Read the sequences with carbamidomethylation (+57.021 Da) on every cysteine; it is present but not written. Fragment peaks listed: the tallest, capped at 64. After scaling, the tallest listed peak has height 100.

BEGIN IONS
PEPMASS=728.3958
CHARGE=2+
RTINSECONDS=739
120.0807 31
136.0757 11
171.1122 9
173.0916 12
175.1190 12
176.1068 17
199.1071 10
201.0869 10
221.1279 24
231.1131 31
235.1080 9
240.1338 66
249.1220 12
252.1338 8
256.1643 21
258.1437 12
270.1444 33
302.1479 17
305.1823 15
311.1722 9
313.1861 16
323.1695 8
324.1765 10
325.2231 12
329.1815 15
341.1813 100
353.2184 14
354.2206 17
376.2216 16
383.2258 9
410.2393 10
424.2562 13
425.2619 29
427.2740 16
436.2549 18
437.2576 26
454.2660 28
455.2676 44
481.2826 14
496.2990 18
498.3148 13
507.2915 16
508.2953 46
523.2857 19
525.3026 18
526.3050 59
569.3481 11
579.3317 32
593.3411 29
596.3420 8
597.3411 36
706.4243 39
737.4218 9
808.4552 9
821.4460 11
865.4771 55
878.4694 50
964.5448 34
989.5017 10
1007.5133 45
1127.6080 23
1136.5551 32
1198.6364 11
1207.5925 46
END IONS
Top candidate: GTVAYVGATLFATGK
Estimated probability: 0.99
PTMs: none
Theoretical neutral mass: 1454.7769 Da
Share of listed intensity explained: 23%
Bonds covered: 9 of 14
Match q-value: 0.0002
Order taken from the database: G1-V3, T9-L10, T13-K15
Peak identities: F immonium = 120.0807, Y immonium = 136.0757, b3-H2O = 240.1338, b3 = 258.1437, y3 = 305.1823, b4-H2O = 311.1722, b4 = 329.1815, y4 = 376.2216, y5 = 523.2857, y7 = 737.4218, y8 = 808.4552, y9 = 865.4771, y10 = 964.5448, y11 = 1127.6080, y12 = 1198.6364

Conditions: Proteins were subjected to digestion with trypsin. For these measurements the instrument was Orbitrap Fusion Lumos.